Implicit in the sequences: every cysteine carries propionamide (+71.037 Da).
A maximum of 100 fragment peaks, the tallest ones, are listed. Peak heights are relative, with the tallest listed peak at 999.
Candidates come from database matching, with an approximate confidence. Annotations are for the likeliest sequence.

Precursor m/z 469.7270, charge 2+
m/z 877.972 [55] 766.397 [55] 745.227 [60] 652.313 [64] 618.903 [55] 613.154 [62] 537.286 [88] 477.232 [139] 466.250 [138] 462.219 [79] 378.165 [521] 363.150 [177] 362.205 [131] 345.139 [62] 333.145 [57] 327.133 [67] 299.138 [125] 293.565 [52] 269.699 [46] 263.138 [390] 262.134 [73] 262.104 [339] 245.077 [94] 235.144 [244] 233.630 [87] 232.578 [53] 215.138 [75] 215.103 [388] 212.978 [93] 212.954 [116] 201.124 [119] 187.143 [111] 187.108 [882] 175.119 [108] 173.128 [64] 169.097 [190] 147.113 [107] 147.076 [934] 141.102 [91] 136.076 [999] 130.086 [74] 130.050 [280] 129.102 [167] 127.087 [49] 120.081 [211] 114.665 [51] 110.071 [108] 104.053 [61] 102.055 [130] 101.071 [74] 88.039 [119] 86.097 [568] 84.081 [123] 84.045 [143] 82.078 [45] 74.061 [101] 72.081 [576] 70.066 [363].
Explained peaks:
  147.08 y1 +Q
  262.10 y2 +D
  363.15 y3 +T
  462.22 y4 +V
  215.10 b2 +DV
  378.17 b3 +Y
  477.23 b4 +V
  130.05 y1-NH3
  245.08 y2-NH3
  345.14 y3-H2O
  88.04 a1
  187.11 a2
  173.13 internal VT-CO
  201.12 internal VT
  235.14 internal VY-CO
  263.14 internal VY
  362.21 internal VYV
  72.08 imm(V)
  74.06 imm(T)
  84.05 imm(Q-NH3)
  101.07 imm(Q)
  136.08 imm(Y)
First choice: DVYVVTDQ (prob. 99%)
Formula: C41H63N9O16 | Monoisotopic mass: 937.4393 Da | Mass error: +0.2 ppm | Organism: Bos taurus | Precursor neutral mass: 937.439 Da | Specificity: one end was not made by the enzyme

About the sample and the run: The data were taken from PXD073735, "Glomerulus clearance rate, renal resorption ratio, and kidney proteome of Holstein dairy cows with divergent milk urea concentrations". The analysed material came from Bos taurus. The enzyme used for digestion was trypsin. The peptides were measured on Q Exactive HF.